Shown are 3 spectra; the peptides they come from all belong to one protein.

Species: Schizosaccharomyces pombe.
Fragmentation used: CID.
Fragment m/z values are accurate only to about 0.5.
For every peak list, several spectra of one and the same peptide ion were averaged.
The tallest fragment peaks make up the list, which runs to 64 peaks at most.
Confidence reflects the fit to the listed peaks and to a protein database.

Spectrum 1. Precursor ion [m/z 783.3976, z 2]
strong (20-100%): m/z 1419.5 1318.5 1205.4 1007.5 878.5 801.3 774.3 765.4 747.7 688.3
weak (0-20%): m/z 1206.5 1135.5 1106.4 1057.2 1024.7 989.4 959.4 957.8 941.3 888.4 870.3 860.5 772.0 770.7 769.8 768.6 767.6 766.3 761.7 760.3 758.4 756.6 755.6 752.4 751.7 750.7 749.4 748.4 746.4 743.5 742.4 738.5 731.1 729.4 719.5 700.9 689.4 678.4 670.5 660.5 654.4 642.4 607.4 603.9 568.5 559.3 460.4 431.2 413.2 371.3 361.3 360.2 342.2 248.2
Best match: Q[-17.0265]FTAQEISAM[+15.9949]VLTK, probability 99%
Explained peaks:
248.2	y2
342.2	b3-H2O
360.2	b3
361.3	y3
413.2	b4-H2O
431.2	b4
460.4	y4
559.3	b5
568.5	y10^2+
603.9	y11^2+
607.4	y5
654.4	y12^2+
678.4	y6
688.3	b6
689.4	b6 isotope
748.4	y7-NH3
749.4	y7-NH3 isotope
765.4	y7
766.3	y7 isotope
774.3	parent-H2O^2+
801.3	b7
870.3	b8-H2O
878.5	y8
888.4	b8
941.3	b9-H2O
959.4	b9
989.4	y9-H2O
1007.5	y9
1106.4	b10
1135.5	y10
1205.4	b11
1318.5	b12
1419.5	b13

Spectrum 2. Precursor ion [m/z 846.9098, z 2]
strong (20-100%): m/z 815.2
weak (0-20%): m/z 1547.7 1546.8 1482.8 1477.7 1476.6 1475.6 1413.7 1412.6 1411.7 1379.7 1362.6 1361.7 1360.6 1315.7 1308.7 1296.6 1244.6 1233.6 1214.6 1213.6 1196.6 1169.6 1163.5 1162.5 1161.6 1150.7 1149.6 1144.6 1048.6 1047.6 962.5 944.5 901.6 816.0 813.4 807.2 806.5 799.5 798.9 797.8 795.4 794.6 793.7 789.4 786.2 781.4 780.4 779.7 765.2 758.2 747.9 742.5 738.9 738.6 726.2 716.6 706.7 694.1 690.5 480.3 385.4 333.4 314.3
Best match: NQAAM[+15.9949]NPRNTVFDAK, probability 99%
Explained peaks:
480.3	y4
690.5	y12^2+
1047.6	y9
1048.6	y9 isotope
1144.6	y10-NH3
1161.6	y10
1162.5	y10 isotope
1213.6	b11
1214.6	b11 isotope
1360.6	b12
1379.7	y12
1475.6	b13
1476.6	b13 isotope

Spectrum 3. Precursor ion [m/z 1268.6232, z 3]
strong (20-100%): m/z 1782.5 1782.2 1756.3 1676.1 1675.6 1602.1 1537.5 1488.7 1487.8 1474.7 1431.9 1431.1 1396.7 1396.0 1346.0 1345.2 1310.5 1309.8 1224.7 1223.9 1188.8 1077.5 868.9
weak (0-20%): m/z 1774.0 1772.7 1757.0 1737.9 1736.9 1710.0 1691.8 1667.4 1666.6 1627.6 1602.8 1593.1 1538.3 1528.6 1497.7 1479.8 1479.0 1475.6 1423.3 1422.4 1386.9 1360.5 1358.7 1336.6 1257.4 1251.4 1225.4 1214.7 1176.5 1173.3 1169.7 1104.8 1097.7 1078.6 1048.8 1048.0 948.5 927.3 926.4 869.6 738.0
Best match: IQGGVFEVLATAGDTHLGGEDFDNALVEHFIQEFK, probability 99%
Explained peaks:
738.0	y12^2+
868.9	y14^2+
926.4	b9-NH3 or y15^2+
948.5	y7
1048.0	y18^2+
1077.5	y8
1078.6	y8 isotope
1104.8	y19^2+
1173.3	y20^2+
1176.5	y9
1223.9	y21^2+
1309.8	y23^2+
1345.2	y24^2+
1358.7	b14
1360.5	y11
1396.0	y25^2+
1431.1	y26^2+
1474.7	y12
1475.6	y12 isotope
1487.8	y27^2+
1497.7	b29^2+
1537.5	y28^2+
1602.1	y29^2+
1627.6	b31^2+
1675.6	y30^2+
1710.0	b17
1736.9	y14
1737.9	y14 isotope
1756.3	b33^2+
1782.2	y33^2+

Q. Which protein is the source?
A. Ribosome-associated molecular chaperone sks2 (sks2, Q10284).

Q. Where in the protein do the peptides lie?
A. NQAAMNPRNTVFDAK (59-73), QFTAQEISAMVLTK (115-128), IQGGVFEVLATAGDTHLGGEDFDNALVEHFIQEFK (214-248).

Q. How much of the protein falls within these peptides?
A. The protein has 613 residues and they cover 64 of them (10%).